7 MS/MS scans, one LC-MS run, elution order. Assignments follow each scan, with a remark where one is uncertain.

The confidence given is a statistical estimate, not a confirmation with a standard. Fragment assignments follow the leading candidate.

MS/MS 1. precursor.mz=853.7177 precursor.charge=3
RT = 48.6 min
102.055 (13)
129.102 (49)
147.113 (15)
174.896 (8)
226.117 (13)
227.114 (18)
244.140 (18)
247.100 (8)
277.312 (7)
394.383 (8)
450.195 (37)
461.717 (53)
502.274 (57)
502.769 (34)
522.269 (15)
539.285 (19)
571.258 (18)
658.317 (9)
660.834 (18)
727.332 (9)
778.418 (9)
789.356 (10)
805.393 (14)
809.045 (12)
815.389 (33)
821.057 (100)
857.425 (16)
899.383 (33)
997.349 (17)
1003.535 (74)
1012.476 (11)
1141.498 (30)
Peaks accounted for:
| m/z | ion |
|---|---|
| 147.11 | y1 |
| 522.27 | y4 |
| 778.42 | y6 |
| 1003.54 | y8 |
| 502.27 | y8^2 |
| 660.83 | y11^2 |
| 244.14 | b2 |
| 658.32 | b6 |
| 997.35 | b9 |
| 129.10 | y1-H2O |
| 227.11 | b2-NH3 |
| 899.38 | b9-H3PO4 |
| 450.20 | b9-H3PO4^2 |
| 1012.48 | b10-H3PO4 |
| 1141.50 | b11-H3PO4 |
| 571.26 | b11-H3PO4^2 |
| 821.06 | parent-H3PO4^3 |
| 226.12 | int(PQ) |
| 102.06 | immonium E |
Ranked matches:
1) SRPTSEGS[Phospho]DIESTEPQKQC[Carbamidomethyl]SKK	leaning
2) SRPTS[Phospho]EGSDIESTEPQKQC[Carbamidomethyl]SKK	doubtful
3) SRPT[Phospho]SEGSDIESTEPQKQC[Carbamidomethyl]SKK	doubtful

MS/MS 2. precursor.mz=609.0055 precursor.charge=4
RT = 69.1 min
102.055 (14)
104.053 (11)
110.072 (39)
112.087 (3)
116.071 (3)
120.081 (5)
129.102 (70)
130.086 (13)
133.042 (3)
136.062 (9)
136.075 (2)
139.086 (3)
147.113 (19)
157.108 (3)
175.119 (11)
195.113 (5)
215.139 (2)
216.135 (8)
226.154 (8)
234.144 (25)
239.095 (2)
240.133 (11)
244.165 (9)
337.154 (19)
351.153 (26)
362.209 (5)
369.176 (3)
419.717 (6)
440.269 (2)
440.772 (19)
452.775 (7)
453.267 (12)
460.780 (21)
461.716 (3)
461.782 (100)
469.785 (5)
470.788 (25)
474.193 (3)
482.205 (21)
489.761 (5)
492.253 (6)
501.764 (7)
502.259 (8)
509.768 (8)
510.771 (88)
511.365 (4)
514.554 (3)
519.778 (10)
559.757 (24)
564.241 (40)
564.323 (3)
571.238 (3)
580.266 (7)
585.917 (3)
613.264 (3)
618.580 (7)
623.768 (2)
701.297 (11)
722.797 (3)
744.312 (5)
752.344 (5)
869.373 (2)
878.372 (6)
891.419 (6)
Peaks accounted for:
| m/z | ion |
|---|---|
| 147.11 | y1 |
| 234.14 | y2 |
| 891.42 | y8 |
| 744.31 | y13^2 |
| 564.24 | b4 |
| 701.30 | b5 |
| 351.15 | b5^2 |
| 623.77 | b10^2 |
| 618.58 | b15^3 |
| 129.10 | y1-H2O |
| 130.09 | y1-NH3 |
| 216.14 | y2-H2O |
| 752.34 | y14-H3PO4^2 |
| 722.80 | b12-H3PO4^2 |
| 878.37 | b15-H3PO4^2 |
| 102.06 | immonium E |
| 104.05 | immonium M |
| 110.07 | immonium H |
| 112.09 | immonium R-NH3 |
| 133.04 | immonium C(cam) |
| 136.08 | immonium Y |
Ranked matches:
1) REYDHMNGSRES[Phospho]PVDC[Carbamidomethyl]SVSK	fairly confident
Elemental formula: C94H150N31O39PS2; Theoretical neutral mass: 2431.9886 Da; Explained intensity: 39%; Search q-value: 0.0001

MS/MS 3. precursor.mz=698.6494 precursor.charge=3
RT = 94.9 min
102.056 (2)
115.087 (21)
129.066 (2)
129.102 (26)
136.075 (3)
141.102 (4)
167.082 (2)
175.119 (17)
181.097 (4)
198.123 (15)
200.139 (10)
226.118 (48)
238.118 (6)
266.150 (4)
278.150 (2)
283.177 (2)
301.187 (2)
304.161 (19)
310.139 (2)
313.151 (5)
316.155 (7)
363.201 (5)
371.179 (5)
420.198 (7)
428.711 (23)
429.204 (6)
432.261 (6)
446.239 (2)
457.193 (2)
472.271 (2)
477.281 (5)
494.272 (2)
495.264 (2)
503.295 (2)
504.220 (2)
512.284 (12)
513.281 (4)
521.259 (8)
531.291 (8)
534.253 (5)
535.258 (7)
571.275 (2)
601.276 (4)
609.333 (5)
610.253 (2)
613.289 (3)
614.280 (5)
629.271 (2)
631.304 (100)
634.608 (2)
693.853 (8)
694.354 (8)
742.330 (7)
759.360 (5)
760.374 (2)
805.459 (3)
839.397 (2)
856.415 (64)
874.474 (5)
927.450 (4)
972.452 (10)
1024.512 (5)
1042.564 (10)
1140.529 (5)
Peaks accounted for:
| m/z | ion |
|---|---|
| 175.12 | y1 |
| 304.16 | y2 |
| 534.25 | y4 |
| 631.30 | y5 |
| 316.16 | y5^2 |
| 759.36 | y6 |
| 856.42 | y7 |
| 428.71 | y7^2 |
| 927.45 | y8 |
| 1024.51 | y9 |
| 200.14 | b2 |
| 301.19 | b3 |
| 610.25 | b5 |
| 613.29 | y5-H2O |
| 614.28 | y5-NH3 |
| 742.33 | y6-NH3 |
| 371.18 | y6-H2O^2 |
| 420.20 | y7-NH3^2 |
| 693.85 | y13-H3PO4^2 |
| 283.18 | b3-H2O |
| 512.28 | b5-H3PO4 |
| 609.33 | b6-H3PO4 |
| 805.46 | b8-H3PO4 |
| 972.45 | b9-H3PO4 |
| 535.26 | b10-H3PO4^2 |
| 198.12 | int(PQ-CO) |
| 226.12 | int(PQ) |
| 266.15 | int(PAP) |
| 457.19 | int(PTEE) |
| 629.27 | int(PPVS[Phospho]PA) |
| 102.06 | immonium E |
| 694.35 | y13-H3PO4^2 iso1 |
Ranked matches:
1) AKTQT[Phospho]PPVS[Phospho]PAPQPTEER	fairly confident
Elemental formula: C83H138N24O35P2; Theoretical neutral mass: 2092.9232 Da; Explained intensity: 72%; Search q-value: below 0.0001

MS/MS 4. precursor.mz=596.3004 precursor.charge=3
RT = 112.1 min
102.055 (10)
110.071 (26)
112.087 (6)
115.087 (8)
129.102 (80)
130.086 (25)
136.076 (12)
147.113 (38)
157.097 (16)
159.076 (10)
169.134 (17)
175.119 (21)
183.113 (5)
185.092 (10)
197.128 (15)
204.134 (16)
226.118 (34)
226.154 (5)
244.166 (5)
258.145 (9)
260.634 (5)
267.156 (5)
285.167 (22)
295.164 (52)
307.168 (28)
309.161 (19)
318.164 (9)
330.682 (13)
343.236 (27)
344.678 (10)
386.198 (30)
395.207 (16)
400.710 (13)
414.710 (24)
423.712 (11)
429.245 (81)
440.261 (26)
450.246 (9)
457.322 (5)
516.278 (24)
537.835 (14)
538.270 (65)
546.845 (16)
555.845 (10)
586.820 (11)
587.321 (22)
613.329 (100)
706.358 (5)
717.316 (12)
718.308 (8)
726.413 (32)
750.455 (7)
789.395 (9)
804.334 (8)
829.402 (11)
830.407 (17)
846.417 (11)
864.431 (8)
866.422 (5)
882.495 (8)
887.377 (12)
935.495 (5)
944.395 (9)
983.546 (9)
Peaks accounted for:
| m/z | ion |
|---|---|
| 147.11 | y1 |
| 204.13 | y2 |
| 429.25 | y4 |
| 516.28 | y5 |
| 613.33 | y6 |
| 307.17 | y6^2 |
| 726.41 | y7 |
| 882.50 | y9 |
| 983.55 | y10 |
| 285.17 | b3 |
| 804.33 | b8 |
| 129.10 | y1-H2O |
| 130.09 | y1-NH3 |
| 267.16 | b3-H2O |
| 538.27 | b6-H3PO4 |
| 318.16 | b7-H3PO4^2 |
| 706.36 | b8-H3PO4 |
| 887.38 | b9-H2O |
| 864.43 | b10-H3PO4 |
| 944.40 | b10-H2O |
| 587.32 | b13-H3PO4^2 |
| 157.10 | int(GV) |
| 159.08 | int(TG) |
| 185.09 | int(PS) |
| 226.12 | int(PQ) |
| 258.15 | int(TGV) |
| 112.09 | immonium R-NH3 |
Ranked matches:
1) RGAPSS[Phospho]PATGVLPSPQGK	leaning
2) RGAPS[Phospho]SPATGVLPSPQGK	doubtful

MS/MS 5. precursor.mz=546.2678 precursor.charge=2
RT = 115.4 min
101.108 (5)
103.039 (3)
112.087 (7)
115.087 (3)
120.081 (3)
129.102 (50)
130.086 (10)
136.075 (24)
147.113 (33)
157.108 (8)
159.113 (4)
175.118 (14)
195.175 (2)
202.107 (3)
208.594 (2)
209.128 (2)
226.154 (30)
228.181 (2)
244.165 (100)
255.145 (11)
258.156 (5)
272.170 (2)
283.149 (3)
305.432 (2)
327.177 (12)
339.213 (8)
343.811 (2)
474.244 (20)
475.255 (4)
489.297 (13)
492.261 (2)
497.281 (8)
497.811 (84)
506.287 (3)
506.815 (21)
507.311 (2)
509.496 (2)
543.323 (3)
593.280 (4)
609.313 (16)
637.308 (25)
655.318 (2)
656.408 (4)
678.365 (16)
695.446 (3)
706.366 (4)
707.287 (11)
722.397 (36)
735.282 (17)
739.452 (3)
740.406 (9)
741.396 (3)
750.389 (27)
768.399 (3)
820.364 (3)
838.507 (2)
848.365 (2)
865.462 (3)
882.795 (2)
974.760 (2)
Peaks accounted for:
| m/z | ion |
|---|---|
| 147.11 | y1 |
| 244.17 | y2 |
| 258.16 | b2 |
| 735.28 | b5 |
| 848.37 | b6 |
| 129.10 | y1-H2O |
| 130.09 | y1-NH3 |
| 226.15 | y2-H2O |
| 327.18 | b3-H3PO4 |
| 474.24 | b4-H3PO4 |
| 637.31 | b5-H3PO4 |
| 750.39 | b6-H3PO4 |
| 707.29 | a5 |
| 497.28 | parent-H3PO4^2 |
| 101.11 | immonium K |
| 112.09 | immonium R-NH3 |
| 120.08 | immonium F |
| 136.08 | immonium Y |
Ranked matches:
1) RTS[Phospho]FYLPK	confident
Elemental formula: C48H75N12O15P; Theoretical neutral mass: 1090.5212 Da; Explained intensity: 55%

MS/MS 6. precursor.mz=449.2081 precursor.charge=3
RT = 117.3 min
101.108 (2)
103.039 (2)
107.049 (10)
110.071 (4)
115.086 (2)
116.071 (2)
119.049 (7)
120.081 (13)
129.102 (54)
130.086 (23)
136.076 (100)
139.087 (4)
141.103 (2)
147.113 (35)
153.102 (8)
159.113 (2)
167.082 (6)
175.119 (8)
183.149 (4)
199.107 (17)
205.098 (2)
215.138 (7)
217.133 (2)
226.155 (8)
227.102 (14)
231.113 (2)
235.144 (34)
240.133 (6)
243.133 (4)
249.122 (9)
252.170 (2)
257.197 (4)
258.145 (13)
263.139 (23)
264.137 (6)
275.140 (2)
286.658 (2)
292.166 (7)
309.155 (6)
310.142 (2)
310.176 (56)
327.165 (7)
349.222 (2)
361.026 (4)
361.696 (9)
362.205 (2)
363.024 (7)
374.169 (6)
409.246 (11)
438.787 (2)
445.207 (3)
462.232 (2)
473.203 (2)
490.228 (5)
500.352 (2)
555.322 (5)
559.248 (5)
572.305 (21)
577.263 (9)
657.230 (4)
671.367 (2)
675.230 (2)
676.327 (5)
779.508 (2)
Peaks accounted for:
| m/z | ion |
|---|---|
| 147.11 | y1 |
| 310.18 | y2 |
| 409.25 | y3 |
| 572.31 | y4 |
| 286.66 | y4^2 |
| 671.37 | y5 |
| 258.15 | b2 |
| 675.23 | b5 |
| 129.10 | y1-H2O |
| 130.09 | y1-NH3 |
| 292.17 | y2-H2O |
| 240.13 | b2-H2O |
| 327.17 | b3-H3PO4 |
| 490.23 | b4-H3PO4 |
| 577.26 | b5-H3PO4 |
| 657.23 | b5-H2O |
| 676.33 | b6-H3PO4 |
| 101.11 | a1 |
| 235.14 | int(VY-CO) |
| 263.14 | int(VY) |
| 362.21 | int(VYV) |
| 136.08 | immonium Y |
Ranked matches:
1) KES[Phospho]YSVYVYK	fairly confident
2) KESYS[Phospho]VYVYK	doubtful
Elemental formula: C60H89N12O21P; Theoretical neutral mass: 1344.6003 Da; Explained intensity: 67%

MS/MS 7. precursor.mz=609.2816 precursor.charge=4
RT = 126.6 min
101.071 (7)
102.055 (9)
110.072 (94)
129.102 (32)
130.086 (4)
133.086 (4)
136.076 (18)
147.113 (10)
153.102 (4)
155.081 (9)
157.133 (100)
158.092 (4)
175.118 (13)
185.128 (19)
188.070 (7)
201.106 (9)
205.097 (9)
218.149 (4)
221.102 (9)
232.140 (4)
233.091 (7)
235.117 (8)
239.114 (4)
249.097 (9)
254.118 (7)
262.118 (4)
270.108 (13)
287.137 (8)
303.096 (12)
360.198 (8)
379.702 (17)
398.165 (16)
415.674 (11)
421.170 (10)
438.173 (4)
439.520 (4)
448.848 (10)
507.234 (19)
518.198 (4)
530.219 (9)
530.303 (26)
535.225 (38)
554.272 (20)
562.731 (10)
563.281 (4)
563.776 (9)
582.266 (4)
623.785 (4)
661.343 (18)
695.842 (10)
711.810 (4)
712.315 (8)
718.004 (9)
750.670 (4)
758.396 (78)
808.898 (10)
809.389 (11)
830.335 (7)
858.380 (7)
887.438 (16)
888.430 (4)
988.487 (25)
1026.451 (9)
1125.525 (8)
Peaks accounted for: nothing assigned
Ranked matches: none found

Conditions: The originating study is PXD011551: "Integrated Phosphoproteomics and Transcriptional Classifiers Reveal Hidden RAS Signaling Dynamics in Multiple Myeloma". The sample originates from Homo sapiens. Peptides were generated by digestion with trypsin. Run on Q Exactive Plus, fragmented with HCD.